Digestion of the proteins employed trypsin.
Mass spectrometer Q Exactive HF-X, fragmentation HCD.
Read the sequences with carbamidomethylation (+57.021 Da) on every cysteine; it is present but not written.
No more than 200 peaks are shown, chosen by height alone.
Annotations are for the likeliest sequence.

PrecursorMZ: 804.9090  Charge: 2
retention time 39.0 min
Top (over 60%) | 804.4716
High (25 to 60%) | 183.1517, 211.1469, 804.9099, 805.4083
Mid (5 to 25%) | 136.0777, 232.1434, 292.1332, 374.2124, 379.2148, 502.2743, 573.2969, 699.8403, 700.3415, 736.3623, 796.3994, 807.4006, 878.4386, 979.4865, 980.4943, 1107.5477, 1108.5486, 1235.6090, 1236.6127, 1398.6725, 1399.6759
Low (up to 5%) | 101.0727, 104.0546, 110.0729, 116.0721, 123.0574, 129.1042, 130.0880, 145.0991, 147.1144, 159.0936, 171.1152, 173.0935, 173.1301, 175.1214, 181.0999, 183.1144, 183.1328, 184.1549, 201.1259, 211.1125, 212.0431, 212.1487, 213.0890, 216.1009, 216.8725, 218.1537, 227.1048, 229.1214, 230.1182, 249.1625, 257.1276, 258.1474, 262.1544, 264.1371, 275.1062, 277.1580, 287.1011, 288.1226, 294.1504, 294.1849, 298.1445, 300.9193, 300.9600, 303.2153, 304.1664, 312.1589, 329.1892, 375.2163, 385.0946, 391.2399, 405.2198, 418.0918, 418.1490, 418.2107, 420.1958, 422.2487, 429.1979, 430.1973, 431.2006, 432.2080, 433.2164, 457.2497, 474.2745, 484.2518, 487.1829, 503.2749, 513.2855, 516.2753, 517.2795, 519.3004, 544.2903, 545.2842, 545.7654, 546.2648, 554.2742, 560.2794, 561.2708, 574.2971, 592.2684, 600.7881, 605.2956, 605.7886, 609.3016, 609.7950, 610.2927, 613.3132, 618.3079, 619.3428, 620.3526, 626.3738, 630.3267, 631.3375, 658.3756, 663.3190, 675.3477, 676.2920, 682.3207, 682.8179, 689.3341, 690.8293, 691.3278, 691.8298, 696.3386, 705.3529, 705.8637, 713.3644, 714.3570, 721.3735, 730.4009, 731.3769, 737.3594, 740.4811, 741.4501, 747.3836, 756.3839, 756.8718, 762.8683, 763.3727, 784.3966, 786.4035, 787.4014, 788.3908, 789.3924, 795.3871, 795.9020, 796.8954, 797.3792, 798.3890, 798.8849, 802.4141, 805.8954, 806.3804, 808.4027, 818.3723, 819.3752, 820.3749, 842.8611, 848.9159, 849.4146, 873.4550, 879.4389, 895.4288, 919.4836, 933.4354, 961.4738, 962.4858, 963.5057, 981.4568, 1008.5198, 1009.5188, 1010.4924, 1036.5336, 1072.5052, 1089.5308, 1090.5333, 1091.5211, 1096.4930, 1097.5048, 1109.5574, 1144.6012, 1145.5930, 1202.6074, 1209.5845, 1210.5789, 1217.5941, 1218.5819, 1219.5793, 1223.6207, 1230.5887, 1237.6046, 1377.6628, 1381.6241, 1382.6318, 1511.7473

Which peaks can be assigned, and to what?
175.1214 → y1
232.1434 → y2
379.2148 → y3
516.2753 → y4
573.2969 → y5
736.3623 → y6
807.4006 → y7
878.4386 → y8
979.4865 → y9
1107.5477 → y10
554.2742 → y10++
1235.6090 → y11
618.3079 → y11++
1398.6725 → y12
699.8403 → y12++
1511.7473 → y13
756.3839 → y13++
211.1469 → b2
374.2124 → b3
502.2743 → b4
630.3267 → b5
731.3769 → b6
802.4141 → b7
873.4550 → b8
961.4738 → y9-H2O
1089.5308 → y10-H2O
545.7654 → y10-NH3++
1217.5941 → y11-H2O
1218.5819 → y11-NH3
609.3016 → y11-H2O++
609.7950 → y11-NH3++
690.8293 → y12-H2O++
691.3278 → y12-NH3++
747.3836 → y13-H2O++
713.3644 → b6-H2O
714.3570 → b6-NH3
183.1517 → a2
474.2745 → a4
795.9020 → p-H2O++
796.3994 → p-NH3++
804.9099 → p++
145.0991 → int. TA-CO
173.0935 → int. TA
230.1182 → int. QT
249.1625 → int. IY-CO
257.1276 → int. QQ
264.1371 → int. YQ-CO
277.1580 → int. IY
292.1332 → int. YQ
405.2198 → int. IYQ
420.1958 → int. YQQ
101.0727 → imm Q
110.0729 → imm H
136.0777 → imm Y
184.1549 → a2 M+1
212.1487 → b2 M+1
375.2163 → b3 M+1
503.2749 → b4 M+1
517.2795 → y4 M+1
546.2648 → y10-NH3++ M+1
574.2971 → y5 M+1
610.2927 → y11-NH3++ M+1
691.8298 → y12-NH3++ M+1
700.3415 → y12++ M+1
737.3594 → y6 M+1
796.8954 → p-NH3++ M+1
805.4083 → p++ M+1
808.4027 → y7 M+1
879.4389 → y8 M+1
980.4943 → y9 M+1
1108.5486 → y10 M+1
1109.5574 → y10 M+2
1219.5793 → y11-NH3 M+1
1236.6127 → y11 M+1
1399.6759 → y12 M+1

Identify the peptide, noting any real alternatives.
#1 PIYQQTAAYGHFGR (99%)